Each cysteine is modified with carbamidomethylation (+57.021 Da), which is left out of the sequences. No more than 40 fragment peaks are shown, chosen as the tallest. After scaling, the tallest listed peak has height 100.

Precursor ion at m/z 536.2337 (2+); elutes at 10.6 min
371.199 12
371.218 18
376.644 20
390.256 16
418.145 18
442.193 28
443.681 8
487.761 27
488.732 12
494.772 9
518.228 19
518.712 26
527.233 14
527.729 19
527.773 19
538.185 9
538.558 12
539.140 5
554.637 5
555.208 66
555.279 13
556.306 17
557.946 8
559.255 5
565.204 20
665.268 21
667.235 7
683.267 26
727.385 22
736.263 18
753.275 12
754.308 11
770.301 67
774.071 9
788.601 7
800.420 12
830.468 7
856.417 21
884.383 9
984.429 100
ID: STLSQHY[+79.9663]R
Conf.: very high
Other possibilities: -
Modified residues: phosphorylation on Y7
Molecular formula: C42H67N14O17P
Calculated monoisotopic mass: 1070.4546 Da
Matched intensity: 51%
Neutral mass: 1070.453 Da
Identified fragments: 418.145: y2, 555.208: y3, 683.267: y4, 770.301: y5, 442.193: y6 2+, 984.429: y7, 538.185: y3-NH3, 753.275: y5-NH3, 376.644: y5-H2O 2+, 371.199: b4-H2O, 527.233: parent-H2O 2+, 527.729: parent-NH3 2+

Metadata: The analysed material came from Homo sapiens. Experimental condition: strain: HEK293T; material: cell lysate; extract: TiO2 phosphopeptide enrichment. Protease for the digest: trypsin.